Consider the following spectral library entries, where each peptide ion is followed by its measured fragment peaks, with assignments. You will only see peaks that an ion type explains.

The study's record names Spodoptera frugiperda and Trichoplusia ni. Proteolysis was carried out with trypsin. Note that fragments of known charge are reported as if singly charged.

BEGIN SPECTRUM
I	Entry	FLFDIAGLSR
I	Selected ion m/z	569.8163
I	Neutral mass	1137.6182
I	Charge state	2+
mz|INTENSITY %|label
120.081|100|imm F
233.165|63|a2
878.473|57|y8
616.378|37|y6
503.295|30|y5
731.406|25|y7
261.160|21|b2
175.119|17|y1
432.257|14|y4
201.124|8|internal LS
376.187|8|internal LFD
263.103|6|internal FD
245.125|5|y2-NH3
183.113|4|internal LS-H2O
991.565|4|y9
235.107|3|internal FD-CO
415.230|3|y4-NH3
158.093|3|y1-NH3
242.150|3|internal IAG
229.119|3|internal DI
523.255|2|b4
END SPECTRUM
Confidence in the match: 99%